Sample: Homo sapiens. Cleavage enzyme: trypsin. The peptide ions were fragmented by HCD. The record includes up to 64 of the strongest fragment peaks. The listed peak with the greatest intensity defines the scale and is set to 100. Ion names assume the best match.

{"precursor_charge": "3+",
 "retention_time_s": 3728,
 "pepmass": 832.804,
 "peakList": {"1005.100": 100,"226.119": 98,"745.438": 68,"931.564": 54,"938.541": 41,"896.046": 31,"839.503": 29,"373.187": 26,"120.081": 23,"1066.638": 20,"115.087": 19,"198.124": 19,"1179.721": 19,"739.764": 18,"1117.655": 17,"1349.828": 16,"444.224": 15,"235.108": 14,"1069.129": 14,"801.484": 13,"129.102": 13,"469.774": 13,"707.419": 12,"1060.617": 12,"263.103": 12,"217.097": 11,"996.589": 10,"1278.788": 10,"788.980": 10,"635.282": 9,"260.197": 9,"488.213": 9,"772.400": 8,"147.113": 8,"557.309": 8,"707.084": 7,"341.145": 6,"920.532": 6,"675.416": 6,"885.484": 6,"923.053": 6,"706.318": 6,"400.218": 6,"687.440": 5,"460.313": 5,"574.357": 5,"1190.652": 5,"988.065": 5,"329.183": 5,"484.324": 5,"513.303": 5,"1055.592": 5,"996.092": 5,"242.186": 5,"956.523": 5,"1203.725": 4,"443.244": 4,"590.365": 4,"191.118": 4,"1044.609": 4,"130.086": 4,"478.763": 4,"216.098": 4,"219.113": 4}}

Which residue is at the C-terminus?
Lysine [K].

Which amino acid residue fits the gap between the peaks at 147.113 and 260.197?
The peaks are 113.084 apart, matching leucine or isoleucine (L/I) with residue mass 113.084.

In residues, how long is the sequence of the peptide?
Residue count: 22.

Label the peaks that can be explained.
- y18²⁺, 1005.100
- int(PQ), 226.119
- y20³⁺, 745.438
- y17²⁺, 931.564
- y8, 938.541
- y16²⁺, 896.046
- y15²⁺, 839.503
- int(PQF), 373.187
- immonium F, 120.081
- y9, 1066.638
- int(PQ-CO), 198.124
- y10, 1179.721
- y20²⁺, 1117.655
- y12, 1349.828
- int(PQFA), 444.224
- a2, 235.108
- y19²⁺, 1069.129
- y7, 801.484
- y1-H2O, 129.102
- y8²⁺, 469.774
- y19-NH3²⁺, 1060.617
- b2, 263.103
- y18-NH3²⁺, 996.589
- y11, 1278.788
- y14²⁺, 788.980
- b5, 635.282
- y2, 260.197
- b4, 488.213
- y1, 147.113
- int(PQFAL), 557.309
- int(DPQ), 341.145
- y8-H2O, 920.532
- y12²⁺, 675.416
- y17-NH3²⁺, 923.053
- b6, 706.318
- int(ALTN), 400.218
- y6, 687.440
- y4, 460.313
- y5, 574.357
- int(LTN), 329.183
- y18-H2O²⁺, 996.092
- y2-H2O, 242.186
- y10²⁺, 590.365
- int(FA-CO), 191.118
- y1-NH3, 130.086
- int(TN), 216.098
- int(FA), 219.113

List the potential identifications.
FDPQFALTNIAVLKHNLNSLIK
Certainty: firm, 99%